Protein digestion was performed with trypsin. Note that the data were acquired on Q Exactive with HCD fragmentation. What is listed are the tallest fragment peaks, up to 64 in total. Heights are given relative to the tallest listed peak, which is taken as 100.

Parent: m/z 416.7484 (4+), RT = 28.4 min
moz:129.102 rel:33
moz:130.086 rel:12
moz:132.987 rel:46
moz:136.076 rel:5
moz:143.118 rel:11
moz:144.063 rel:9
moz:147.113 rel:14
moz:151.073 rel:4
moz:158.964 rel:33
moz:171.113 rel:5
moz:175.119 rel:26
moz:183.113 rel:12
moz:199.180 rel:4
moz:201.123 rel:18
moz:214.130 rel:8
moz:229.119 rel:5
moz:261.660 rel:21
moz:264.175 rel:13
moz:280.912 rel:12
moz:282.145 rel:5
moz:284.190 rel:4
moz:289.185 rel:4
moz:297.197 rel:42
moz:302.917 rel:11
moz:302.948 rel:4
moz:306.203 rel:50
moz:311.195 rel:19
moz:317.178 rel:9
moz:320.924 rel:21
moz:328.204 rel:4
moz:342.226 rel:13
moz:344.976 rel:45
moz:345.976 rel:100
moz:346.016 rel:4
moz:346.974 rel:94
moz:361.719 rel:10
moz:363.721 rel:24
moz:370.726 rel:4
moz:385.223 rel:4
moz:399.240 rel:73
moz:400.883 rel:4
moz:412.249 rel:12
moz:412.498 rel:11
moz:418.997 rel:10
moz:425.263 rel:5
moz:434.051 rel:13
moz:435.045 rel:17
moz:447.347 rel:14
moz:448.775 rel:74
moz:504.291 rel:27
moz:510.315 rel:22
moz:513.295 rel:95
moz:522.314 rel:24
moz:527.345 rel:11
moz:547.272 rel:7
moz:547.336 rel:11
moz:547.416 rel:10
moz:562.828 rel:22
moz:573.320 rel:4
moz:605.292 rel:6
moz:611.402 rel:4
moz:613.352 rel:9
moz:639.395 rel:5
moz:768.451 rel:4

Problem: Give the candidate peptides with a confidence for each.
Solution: GRKPTVEVAAQPVRR
Confidence: 0.99

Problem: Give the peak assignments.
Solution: 143.118 int. VA-CO, 171.113 int. VA, 175.119 y_1, 183.113 int. TV-H2O, 201.123 int. TV, 214.130 b_2, 229.119 int. VE, 261.660 b_5-H2O 2+, 264.175 y_4 2+, 311.195 b_6-H2O 2+, 328.204 y_5 2+, 342.226 b_3, 363.721 y_6 2+, 399.240 y_7 2+, 412.249 p-H2O 4+, 412.498 p-NH3 4+, 448.775 y_8 2+, 504.291 y_9-H2O 2+, 510.315 y_4-NH3, 513.295 y_9 2+, 522.314 b_5-H2O, 527.345 y_4, 562.828 y_10 2+, 611.402 a_6, 613.352 y_11 2+, 639.395 b_6, 768.451 b_7

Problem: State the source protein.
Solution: Putative DNA-binding protein At1g48610 (At1g48610, Q94AD1), residues 146 to 160 (shared; other genes: 3).